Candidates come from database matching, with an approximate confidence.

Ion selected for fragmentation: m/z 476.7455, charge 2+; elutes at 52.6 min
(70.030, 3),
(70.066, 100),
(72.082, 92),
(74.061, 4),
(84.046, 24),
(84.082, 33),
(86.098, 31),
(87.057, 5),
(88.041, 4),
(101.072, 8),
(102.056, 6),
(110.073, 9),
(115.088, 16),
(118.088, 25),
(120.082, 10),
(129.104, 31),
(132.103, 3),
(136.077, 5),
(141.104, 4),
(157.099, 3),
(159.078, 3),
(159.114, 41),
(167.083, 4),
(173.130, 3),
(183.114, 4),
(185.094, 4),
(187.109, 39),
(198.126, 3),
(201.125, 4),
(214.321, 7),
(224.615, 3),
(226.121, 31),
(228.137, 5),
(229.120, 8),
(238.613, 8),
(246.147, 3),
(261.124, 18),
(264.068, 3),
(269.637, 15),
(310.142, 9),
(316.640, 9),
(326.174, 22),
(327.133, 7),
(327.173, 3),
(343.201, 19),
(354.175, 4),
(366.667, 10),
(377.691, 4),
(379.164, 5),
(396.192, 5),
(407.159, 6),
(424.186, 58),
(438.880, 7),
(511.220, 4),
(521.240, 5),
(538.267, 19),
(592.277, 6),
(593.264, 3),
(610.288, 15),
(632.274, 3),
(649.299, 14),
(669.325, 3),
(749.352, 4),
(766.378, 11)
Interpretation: VSPPDNPQV, probability 0.99
Mods: none
Matched intensity: 66%
Measured neutral mass: 951.476 Da
Marked peaks: 70.066 P immonium; 72.082 V immonium; 84.046 Q-NH3 immonium; 87.057 N immonium; 88.041 D immonium; 101.072 Q immonium; 118.088 y1; 157.099 int SP-CO; 159.114 a2; 167.083 int SP-H2O; 185.094 int SP; 187.109 b2; 198.126 int PQ-CO; 226.121 int PQ; 228.137 y2-H2O; 229.120 y2-NH3; 246.147 y2; 310.142 int PPD; 326.174 y3-NH3; 327.133 int PDN; 327.173 y3-NH3 13C; 343.201 y3; 424.186 int PPDN; 521.240 int PPDNP; 592.277 b6-H2O; 593.264 b6-NH3; 610.288 b6; 649.299 int PPDNPQ; 669.325 y6; 749.352 y7-NH3; 766.378 y7

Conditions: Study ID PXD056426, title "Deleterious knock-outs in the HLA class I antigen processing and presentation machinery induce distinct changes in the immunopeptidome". Organism: Homo sapiens. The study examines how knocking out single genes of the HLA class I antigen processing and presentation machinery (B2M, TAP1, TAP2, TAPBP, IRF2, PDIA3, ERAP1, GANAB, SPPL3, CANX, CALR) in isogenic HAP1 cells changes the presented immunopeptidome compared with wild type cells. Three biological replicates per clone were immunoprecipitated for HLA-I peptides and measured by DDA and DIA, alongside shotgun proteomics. Conditions of this sample: strain: HAP1; material: cultured cells; extract: HLA class I immunopeptides (W6/32 immunoprecipitation). No protease digestion was performed before the peptides were measured. Acquired on Q Exactive HF with HCD.